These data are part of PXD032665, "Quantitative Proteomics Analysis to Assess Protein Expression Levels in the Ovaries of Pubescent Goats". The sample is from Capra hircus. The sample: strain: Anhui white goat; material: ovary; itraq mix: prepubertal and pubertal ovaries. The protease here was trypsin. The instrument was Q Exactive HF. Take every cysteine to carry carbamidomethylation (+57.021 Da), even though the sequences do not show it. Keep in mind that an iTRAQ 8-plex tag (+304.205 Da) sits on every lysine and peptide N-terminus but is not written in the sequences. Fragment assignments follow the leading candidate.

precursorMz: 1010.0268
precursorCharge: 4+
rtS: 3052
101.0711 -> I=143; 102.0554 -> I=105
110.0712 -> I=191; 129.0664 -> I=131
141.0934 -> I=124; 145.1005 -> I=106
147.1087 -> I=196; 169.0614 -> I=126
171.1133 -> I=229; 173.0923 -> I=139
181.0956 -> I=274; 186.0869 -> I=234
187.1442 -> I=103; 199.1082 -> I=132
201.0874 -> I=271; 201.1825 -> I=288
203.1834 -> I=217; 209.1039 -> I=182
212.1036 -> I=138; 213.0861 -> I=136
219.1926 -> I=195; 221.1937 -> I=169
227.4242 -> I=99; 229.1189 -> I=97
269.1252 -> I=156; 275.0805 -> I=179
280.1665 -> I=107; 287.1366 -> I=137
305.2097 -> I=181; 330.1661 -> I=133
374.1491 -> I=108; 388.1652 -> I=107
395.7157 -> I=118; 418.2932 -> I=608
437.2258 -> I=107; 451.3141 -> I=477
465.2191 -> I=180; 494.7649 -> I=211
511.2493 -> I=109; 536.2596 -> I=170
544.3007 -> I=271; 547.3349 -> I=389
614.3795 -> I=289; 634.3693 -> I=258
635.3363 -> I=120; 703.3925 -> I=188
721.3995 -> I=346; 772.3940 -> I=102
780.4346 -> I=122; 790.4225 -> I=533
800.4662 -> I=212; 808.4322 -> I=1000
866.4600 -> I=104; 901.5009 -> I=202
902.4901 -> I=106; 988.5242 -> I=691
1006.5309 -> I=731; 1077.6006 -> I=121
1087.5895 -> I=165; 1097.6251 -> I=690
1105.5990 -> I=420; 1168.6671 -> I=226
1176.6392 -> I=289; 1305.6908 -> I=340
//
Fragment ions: Q immonium 101.0711, E immonium 102.0554, H immonium 110.0712, int. AG 129.0664, int. VA 171.1133, int. AE-CO 173.0923, int. PT-H2O 181.0956, int. GQ 186.0869, int. PT 199.1082, int. AE 201.0874, int. AH 209.1039, int. LD 229.1189, int. NC 275.0805, tag ion 305.2097, int. TLD 330.1661, int. NCV 374.1491, int. LNC 388.1652, b1 418.2932, y1 451.3141, b2 547.3349, y2 614.3795, b3 634.3693, b4-H2O 703.3925, b4 721.3995, a5 780.4346, b5-H2O 790.4225, y3 800.4662, b5 808.4322, y4 901.5009, b7-H2O 988.5242, b7 1006.5309, a8 1077.6006, b8-H2O 1087.5895, y6 1097.6251, b8 1105.5990, y7 1168.6671, b9 1176.6392, b10 1305.6908
Rank 1: IESSSPTVAEGQTLDLNCVVAGQAHAPVTWYK [highly likely]
PTMs: only the fixed ones
Precursor error: -1.1 ppm
Share of listed intensity explained: 74%
Cleavages seen: 15 of 31